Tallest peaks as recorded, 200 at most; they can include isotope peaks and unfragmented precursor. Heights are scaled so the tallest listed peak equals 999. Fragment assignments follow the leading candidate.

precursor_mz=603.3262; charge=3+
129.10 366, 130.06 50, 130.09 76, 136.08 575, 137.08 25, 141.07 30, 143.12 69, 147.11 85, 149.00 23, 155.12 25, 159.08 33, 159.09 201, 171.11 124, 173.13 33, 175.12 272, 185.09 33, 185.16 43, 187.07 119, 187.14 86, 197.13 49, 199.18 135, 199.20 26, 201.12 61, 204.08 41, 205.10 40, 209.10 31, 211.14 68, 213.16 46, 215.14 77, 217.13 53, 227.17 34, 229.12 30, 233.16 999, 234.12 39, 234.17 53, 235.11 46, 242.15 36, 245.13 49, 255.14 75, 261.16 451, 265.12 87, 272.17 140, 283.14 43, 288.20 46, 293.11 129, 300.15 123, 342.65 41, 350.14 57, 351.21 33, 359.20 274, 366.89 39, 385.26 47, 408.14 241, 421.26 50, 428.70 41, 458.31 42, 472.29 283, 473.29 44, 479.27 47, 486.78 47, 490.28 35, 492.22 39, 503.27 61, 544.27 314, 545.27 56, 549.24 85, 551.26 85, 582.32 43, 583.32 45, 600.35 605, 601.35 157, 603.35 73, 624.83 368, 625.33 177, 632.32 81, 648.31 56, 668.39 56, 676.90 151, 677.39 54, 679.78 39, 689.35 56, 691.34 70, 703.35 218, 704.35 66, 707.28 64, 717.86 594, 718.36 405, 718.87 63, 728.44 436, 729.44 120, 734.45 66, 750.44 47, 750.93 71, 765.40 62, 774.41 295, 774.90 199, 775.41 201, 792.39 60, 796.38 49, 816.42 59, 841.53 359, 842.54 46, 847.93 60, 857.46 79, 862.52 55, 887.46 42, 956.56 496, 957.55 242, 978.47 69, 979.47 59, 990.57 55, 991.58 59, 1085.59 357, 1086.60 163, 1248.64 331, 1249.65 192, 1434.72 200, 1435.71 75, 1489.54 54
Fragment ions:
- 175.12: y(1)+
- 272.17: y(2)+
- 359.20: y(3)+
- 472.29: y(4)+
- 600.35: y(5)+
- 728.44: y(6)+
- 841.53: y(7)+
- 421.26: y(7)++
- 956.56: y(8)+
- 1085.59: y(9)+
- 1248.64: y(10)+
- 624.83: y(10)++
- 689.35: y(11)++
- 1434.72: y(12)+
- 717.86: y(12)++
- 774.41: y(13)++
- 847.93: y(14)++
- 261.16: b(2)+
- 255.14: y(2)-NH3+
- 583.32: y(5)-NH3+
- 765.40: y(13)-H2O++
- 233.16: a(2)+
- 143.12: int(IG-CO)
- 159.08: int(GE-CO)
- 171.11: int(IG)
- 173.13: int(LS-CO)
- 185.09: int(SP)
- 187.07: int(GE)
- 201.12: int(LS)
- 242.15: int(QL)
- 265.12: int(EY-CO)
- 293.11: int(EY)
- 300.15: int(IGE)
- 350.14: int(GEY)
- 408.14: int(YED)
- 136.08: imm(Y)
- 137.08: imm(Y) isotope
- 234.17: a(2)+ isotope
- 473.29: y(4)+ isotope
- 601.35: y(5)+ isotope
- 625.33: y(10)++ isotope
- 718.36: y(12)++ isotope
- 718.87: y(12)++ 2nd isotope
- 729.44: y(6)+ isotope
- 842.54: y(7)+ isotope
- 1086.60: y(9)+ isotope
- 1249.65: y(10)+ isotope
- 1435.71: y(12)+ isotope
Proposed peptide: LFIGEYEDLKQLSPR
Probability correct: 99%
Mods: none | Elemental formula: C83H130N20O25 | Intensity explained: 66% | Cleavages seen: 14 of 14

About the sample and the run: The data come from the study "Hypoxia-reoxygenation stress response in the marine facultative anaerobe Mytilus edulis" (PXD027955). Material from Mytilus edulis was analysed. The sample: material: digestive gland mitochondria; extract: phosphoprotein enrichment; treatment: normoxic control. Enzyme used for proteolysis: trypsin. Measured on Q Exactive.